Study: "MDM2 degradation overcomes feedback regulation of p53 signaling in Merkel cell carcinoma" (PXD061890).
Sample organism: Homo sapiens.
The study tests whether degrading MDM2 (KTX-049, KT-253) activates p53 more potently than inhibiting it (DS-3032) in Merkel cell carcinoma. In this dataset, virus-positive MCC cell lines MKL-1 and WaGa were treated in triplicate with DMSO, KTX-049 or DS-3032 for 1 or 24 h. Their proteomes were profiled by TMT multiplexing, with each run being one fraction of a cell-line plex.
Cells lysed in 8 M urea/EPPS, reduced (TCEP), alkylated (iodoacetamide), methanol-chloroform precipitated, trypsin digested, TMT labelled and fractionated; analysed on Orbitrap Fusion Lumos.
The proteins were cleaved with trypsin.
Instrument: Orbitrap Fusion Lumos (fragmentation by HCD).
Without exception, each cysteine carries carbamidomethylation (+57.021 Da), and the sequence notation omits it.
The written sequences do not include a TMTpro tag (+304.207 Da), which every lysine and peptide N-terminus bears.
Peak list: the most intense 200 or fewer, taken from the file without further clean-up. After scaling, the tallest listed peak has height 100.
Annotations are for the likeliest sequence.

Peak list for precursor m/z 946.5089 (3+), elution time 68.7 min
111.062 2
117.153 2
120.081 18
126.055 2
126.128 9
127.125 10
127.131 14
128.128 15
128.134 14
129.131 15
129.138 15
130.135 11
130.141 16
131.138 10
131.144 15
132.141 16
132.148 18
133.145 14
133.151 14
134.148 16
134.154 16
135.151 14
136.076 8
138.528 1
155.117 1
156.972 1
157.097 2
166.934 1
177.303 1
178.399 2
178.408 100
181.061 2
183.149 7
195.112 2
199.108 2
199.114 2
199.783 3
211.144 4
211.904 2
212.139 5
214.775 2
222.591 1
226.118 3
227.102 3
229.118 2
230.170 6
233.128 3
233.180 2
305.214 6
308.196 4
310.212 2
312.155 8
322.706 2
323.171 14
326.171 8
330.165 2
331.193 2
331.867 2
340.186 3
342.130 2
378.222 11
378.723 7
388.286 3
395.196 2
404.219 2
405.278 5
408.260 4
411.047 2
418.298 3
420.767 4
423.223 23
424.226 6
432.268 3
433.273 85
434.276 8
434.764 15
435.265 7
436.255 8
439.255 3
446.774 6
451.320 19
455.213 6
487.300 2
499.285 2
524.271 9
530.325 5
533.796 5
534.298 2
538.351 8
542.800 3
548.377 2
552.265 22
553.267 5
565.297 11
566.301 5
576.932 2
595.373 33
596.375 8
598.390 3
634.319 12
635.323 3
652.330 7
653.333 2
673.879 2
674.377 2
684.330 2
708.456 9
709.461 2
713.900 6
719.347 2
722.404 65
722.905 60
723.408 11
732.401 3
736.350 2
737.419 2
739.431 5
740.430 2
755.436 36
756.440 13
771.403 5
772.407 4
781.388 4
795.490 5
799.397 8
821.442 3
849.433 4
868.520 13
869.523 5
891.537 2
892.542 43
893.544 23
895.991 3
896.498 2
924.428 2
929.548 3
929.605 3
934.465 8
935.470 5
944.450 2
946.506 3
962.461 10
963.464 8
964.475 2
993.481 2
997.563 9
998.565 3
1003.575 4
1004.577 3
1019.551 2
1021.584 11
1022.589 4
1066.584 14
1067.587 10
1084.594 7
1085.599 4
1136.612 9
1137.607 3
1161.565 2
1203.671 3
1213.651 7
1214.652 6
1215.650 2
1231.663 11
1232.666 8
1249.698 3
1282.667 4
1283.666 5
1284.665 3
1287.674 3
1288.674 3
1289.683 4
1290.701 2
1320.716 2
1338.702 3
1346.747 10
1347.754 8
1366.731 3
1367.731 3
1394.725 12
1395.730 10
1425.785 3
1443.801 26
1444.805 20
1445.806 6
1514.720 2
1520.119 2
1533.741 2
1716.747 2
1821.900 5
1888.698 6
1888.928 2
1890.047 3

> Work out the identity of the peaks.
120.081	immonium F
126.128	tag reporter
127.125	tag reporter
127.131	tag reporter
128.128	tag reporter
128.134	tag reporter
129.131	tag reporter
129.138	tag reporter
130.135	tag reporter
130.141	tag reporter
131.138	tag reporter
131.144	tag reporter
132.141	tag reporter
132.148	tag reporter
133.145	tag reporter
133.151	tag reporter
134.148	tag reporter
134.154	tag reporter
135.151	tag reporter
136.076	immonium Y
183.149	int PL-CO
195.112	int PP
199.108	int EP-CO
211.144	int PL
226.118	int PQ
227.102	int EP
229.118	int LD
305.214	tag ion
308.196	int PPL
312.155	int IES-H2O
323.171	int PPQ
326.171	int PLD
330.165	int IES
342.130	int DEP
405.278	a1
423.223	int PPLD
424.226	int PPLD+i
433.273	b1
434.276	b1+i
436.255	int PPQI
446.774	y6^2
451.320	y1
455.213	int PLDE
530.325	b2
538.351	y2
552.265	int PPLDE
553.267	int PPLDE+i
565.297	int PPQIE
566.301	int PPQIE+i
595.373	y3
596.375	y3+i
652.330	int PPQIES
653.333	int PPQIES+i
673.879	y10^2
674.377	y10^2+i
708.456	y4
709.461	y4+i
722.404	y11^2
722.905	y11^2+i
723.408	y11^2+2i
737.419	b4-H2O
755.436	b4
756.440	b4+i
795.490	y5
868.520	b5
869.523	b5+i
892.542	y6
893.544	y6+i
946.506	p^3
997.563	b6
998.565	b6+i
1003.575	y7-H2O
1004.577	y7-H2O+i
1021.584	y7
1022.589	y7+i
1066.584	b7-H2O
1067.587	b7-H2O+i
1084.594	b7
1085.599	b7+i
1136.612	y8
1137.607	y8+i
1203.671	a8
1213.651	b8-H2O
1214.652	b8-H2O+i
1215.650	b8-H2O+2i
1231.663	b8
1232.666	b8+i
1249.698	y9
1346.747	y10
1347.754	y10+i
1366.731	a9
1367.731	a9+i
1394.725	b9
1395.730	b9+i
1425.785	y11-H2O
1443.801	y11
1444.805	y11+i
1445.806	y11+2i

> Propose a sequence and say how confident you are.
1. QPPQIESFYPPLDEPSIGSK - 99%

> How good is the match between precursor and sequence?
A theoretical m/z of 946.5121 puts the error at -3.4 ppm.

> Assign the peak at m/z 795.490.
m/z 795.490 is assigned as y5, that is, the last 5 residues (SIGSK), charge 1+.

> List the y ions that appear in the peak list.
y1, y2, y3, y4, y5, y6, y7, y8, y9, y10 and y11.